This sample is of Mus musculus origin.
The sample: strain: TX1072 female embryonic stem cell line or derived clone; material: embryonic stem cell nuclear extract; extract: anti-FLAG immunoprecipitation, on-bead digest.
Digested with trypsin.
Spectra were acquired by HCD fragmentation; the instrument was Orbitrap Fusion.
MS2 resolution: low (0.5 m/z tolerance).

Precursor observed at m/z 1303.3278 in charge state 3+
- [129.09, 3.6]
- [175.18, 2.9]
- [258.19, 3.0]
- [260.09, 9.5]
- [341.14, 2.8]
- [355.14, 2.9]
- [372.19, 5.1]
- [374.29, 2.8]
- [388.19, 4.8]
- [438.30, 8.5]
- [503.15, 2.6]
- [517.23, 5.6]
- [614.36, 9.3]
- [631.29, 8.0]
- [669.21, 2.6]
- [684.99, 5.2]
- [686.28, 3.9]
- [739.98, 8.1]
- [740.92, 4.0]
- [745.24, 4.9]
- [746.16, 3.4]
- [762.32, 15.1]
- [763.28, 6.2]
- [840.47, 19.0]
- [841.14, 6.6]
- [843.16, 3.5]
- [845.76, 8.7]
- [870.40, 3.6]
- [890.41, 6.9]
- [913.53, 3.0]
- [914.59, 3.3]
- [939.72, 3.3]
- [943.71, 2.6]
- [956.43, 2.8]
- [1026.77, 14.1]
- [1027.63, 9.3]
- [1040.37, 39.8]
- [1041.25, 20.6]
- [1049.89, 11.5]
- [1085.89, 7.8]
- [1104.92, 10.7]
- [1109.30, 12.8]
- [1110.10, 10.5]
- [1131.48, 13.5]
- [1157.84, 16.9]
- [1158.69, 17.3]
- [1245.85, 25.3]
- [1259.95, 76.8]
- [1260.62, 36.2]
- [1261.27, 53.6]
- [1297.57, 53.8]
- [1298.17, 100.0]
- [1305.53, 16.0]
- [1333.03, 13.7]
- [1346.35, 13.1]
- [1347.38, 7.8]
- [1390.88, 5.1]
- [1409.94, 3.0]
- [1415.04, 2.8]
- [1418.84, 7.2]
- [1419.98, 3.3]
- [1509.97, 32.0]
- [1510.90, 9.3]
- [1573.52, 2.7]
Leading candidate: MQQENMKPQEQLTLEPYERDHAVVVGVYRPPPK picked at isotope +1
Estimated confidence: 35%
Measured neutral mass: 3906.962 Da (M+1 peak)
Peak labels: 129.09: y1-H2O; 260.09: b2; 341.14: y3; 388.19: b3; 438.30: y4; 517.23: b4; 631.29: b5; 745.24: b6-NH3; 762.32: b6; 763.28: b6 isotope; 845.76: y15 2+ or y22 3+; 890.41: b7; 913.53: y8; 1040.37: y18 2+; 1104.92: y19 2+; 1109.30: b18 2+; 1418.84: y13; 1419.98: y13 isotope; 1573.52: y27 2+